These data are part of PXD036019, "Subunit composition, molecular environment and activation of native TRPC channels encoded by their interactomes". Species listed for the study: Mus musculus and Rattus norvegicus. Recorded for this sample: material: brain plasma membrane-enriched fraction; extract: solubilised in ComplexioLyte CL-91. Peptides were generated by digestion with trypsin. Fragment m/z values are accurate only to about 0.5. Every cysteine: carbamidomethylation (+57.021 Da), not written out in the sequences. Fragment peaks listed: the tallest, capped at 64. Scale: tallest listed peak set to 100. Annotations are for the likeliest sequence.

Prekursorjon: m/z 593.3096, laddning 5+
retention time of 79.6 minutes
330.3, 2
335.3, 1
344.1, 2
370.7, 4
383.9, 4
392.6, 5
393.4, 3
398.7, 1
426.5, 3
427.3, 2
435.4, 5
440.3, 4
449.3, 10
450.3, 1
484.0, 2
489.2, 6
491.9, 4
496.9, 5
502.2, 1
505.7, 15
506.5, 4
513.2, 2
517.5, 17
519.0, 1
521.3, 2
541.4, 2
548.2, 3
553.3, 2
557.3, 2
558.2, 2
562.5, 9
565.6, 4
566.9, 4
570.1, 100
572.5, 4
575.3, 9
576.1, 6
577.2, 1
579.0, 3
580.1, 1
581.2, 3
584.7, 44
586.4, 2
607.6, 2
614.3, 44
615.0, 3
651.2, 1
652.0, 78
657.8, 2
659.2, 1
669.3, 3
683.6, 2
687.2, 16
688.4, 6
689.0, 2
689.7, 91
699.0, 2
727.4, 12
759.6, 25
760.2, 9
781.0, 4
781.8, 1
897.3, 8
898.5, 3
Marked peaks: b8(2+) 449.3; b9(2+) 505.7; b10(2+) 562.5; b5 586.4; y15(3+) 614.3; y16(3+) 652.0; b6-H2O 669.3; b6 687.2; b6+i 688.4; y17(3+) 689.7; y18(3+) 727.4; y19(3+) 759.6; y12(2+) 781.0; b8 897.3; b8+i 898.5
Proposed sequence: FSHDVTPIILAAHCQEYEIVHTLLR
ID confidence: almost certain, 99%
Alternative assignments: -
Modifications: only the fixed ones
Formula: C134H208N36O38S
Error: -1.8 ppm
Matched intensity: 52%
Bond coverage: 7 of 24
Observed mass: 2961.512 Da
Order taken from the database: F1-V5, A11-H13, C14-R25